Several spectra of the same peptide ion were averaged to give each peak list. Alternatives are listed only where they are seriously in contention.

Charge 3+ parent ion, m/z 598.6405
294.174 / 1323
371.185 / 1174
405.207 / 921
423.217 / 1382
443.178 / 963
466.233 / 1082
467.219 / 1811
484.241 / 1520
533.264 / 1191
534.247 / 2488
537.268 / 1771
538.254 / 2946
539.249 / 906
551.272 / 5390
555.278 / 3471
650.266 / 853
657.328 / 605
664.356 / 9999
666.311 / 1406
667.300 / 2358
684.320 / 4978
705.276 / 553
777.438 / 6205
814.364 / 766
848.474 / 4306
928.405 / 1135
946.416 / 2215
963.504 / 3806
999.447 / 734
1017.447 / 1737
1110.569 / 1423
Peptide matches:
  QLNQAEFDALLQEFK - very high
Elemental formula: C81H124N20O26; Monoisotopic mass: 1792.8996 Da; Share of listed intensity explained: 97%; Bond coverage: 10 of 14
Peak assignments:
294.174 y2
423.217 y3
551.272 y4
664.356 y5
777.438 y6
848.474 y7
963.504 y8
1110.569 y9
484.241 b4
555.278 b5
684.320 b6
946.416 b8
1017.447 b9
405.207 y3-H2O
533.264 y4-H2O
534.247 y4-NH3
466.233 b4-H2O
467.219 b4-NH3
537.268 b5-H2O
538.254 b5-NH3
666.311 b6-H2O
667.300 b6-NH3
814.364 b7-NH3
928.405 b8-H2O
999.447 b9-H2O
371.185 int LQE
443.178 int NQAE
539.249 b5-NH3 isotope

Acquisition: The biological material was derived from Zea mays. The fragmentation method was CID.